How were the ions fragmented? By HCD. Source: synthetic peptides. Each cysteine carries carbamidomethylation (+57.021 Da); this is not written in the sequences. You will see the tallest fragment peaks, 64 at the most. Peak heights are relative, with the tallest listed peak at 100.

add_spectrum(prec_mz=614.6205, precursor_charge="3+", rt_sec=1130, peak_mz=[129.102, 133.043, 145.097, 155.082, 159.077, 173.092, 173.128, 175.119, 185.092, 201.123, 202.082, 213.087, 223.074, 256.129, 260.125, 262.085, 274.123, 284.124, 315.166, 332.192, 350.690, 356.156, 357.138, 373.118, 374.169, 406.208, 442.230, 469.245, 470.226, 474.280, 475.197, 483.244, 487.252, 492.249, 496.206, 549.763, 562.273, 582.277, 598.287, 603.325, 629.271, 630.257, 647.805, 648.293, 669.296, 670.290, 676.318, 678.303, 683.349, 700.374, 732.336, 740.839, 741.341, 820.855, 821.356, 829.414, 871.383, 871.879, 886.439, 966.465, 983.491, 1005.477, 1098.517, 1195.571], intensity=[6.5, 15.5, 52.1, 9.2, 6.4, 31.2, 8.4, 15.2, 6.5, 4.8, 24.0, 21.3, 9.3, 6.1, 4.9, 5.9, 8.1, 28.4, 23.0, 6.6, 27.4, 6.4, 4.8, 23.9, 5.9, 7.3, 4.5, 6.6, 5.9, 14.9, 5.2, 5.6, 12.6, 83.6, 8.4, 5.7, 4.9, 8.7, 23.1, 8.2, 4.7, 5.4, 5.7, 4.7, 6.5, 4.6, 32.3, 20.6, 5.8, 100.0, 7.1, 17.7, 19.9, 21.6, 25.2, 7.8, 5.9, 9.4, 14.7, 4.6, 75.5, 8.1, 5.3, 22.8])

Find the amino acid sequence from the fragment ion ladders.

The neutral mass calculated from the precursor m/z 614.6205 and charge 3+ is 1840.840 Da.

We read the y series from the C-terminus, starting from water plus a proton (19.018):
y1 175.119: +156.101 = R
y? 474.280: +299.161 = a gap that could be L/I + W
y? 603.325: +129.045 = E
y? 700.374: +97.049 = P
y? 829.414: +129.040 = E
y? 886.439: +57.025 = G
y? 983.491: +97.052 = P
y? 1098.517: +115.026 = D
y? 1195.571: +97.054 = P
From: last y ion; to: whole peptide (MH+); difference: 646.28 = an unread stretch

b series, reading in from the N-terminus, initial value a proton (1.007):
b2 173.092: +172.085 = a gap that could be A + T
b3 260.125: +87.033 = S
b4 374.169: +114.044 = N
b5 487.252: +113.083 = L/I

Given the precursor mass, the b ion at 487.252 and the y ion at 1195.571 break bonds that are 160.03 apart: C(+57.02)

Putting the steps together: [gap 172.085]SNLCPDPGEPE[gap 299.161]R. This is not a full sequence. I and L are not distinguished.

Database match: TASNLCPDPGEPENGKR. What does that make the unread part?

172.085 Da is TA, whose residues add up to 172.085.
299.161 Da is NGK, whose residues add up to 299.159.
Calculated mass 1840.837 Da; observed 1840.840 Da.

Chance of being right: 0.99
Marked peaks:
mz,ion
133.04,imm(C(cam))
145.10,a2
155.08,b2-H2O
159.08,int(AS)
173.09,b2
175.12,y1
185.09,int(PD-CO)
202.08,int(SN)
213.09,int(PD)
260.13,b3
274.12,int(LC)
284.12,int(PGE)
315.17,int(SNL)
350.69,y6^2+
356.16,b4-H2O
357.14,b4-NH3
373.12,int(CPD)
374.17,b4
406.21,y7-H2O^2+
469.25,b5-H2O
470.23,b5-NH3
474.28,y4
475.20,int(SNLC)
483.24,y9-H2O^2+
487.25,b5
492.25,y9^2+
496.21,int(PDPGE)
549.76,y10^2+
598.29,y11^2+
603.33,y5
629.27,b6-H2O
630.26,b6-NH3
669.30,y12-H2O^2+
678.30,y12^2+
683.35,y6-NH3
700.37,y6
829.41,y7
886.44,y8
966.47,y9-NH3
983.49,y9
1098.52,y10
1195.57,y11